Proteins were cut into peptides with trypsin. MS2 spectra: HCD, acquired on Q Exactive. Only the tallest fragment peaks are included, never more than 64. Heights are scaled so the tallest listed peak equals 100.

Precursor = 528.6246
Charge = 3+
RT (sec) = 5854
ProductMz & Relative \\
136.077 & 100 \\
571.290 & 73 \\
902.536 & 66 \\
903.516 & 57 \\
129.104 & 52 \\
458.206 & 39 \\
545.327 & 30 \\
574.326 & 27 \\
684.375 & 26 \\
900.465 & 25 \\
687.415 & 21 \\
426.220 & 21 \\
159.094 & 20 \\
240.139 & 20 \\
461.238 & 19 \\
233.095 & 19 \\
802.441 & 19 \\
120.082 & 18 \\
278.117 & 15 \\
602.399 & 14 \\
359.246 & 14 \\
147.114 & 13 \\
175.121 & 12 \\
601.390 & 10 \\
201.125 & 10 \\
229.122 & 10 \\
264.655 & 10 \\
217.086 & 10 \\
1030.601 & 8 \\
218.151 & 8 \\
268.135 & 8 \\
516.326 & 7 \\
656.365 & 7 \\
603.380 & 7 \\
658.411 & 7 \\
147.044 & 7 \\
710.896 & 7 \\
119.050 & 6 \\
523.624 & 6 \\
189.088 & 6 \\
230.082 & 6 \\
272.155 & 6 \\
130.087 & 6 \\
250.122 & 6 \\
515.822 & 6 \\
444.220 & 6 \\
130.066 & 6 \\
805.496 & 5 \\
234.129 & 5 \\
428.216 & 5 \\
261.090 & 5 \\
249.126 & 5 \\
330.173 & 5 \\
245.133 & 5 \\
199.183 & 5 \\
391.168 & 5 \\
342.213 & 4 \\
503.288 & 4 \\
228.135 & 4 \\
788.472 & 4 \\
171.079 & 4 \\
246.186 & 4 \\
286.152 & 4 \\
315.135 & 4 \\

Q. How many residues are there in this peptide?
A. The peptide has 12 residues.

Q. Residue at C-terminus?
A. Arginine, symbol R.

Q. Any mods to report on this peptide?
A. Negative.

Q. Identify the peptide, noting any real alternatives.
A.
#1 YNFEKPFLWLAR [secure, 99%]

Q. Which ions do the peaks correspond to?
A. Y immonium (136.08); y7 (902.54); y4 (545.33); W immonium (159.09); F immonium (120.08); b2 (278.12); y3 (359.25); y1 (175.12); y4-NH3++ (264.66); y8++ iso1 (516.33); y5 (658.41); y11++ (710.90); a2 (250.12); y8++ (515.82); b2-NH3 (261.09); internal-NFE (391.17); y3-NH3 (342.21)

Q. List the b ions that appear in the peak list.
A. b2.

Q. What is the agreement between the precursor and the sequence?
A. Error +14.1 ppm vs. calculated m/z 528.6172.

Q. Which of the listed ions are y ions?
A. y1, y3, y4, y5, y7, y8 and y11.

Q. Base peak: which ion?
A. At m/z 136.077: Y immonium, corresponding to the immonium ion of tyrosine.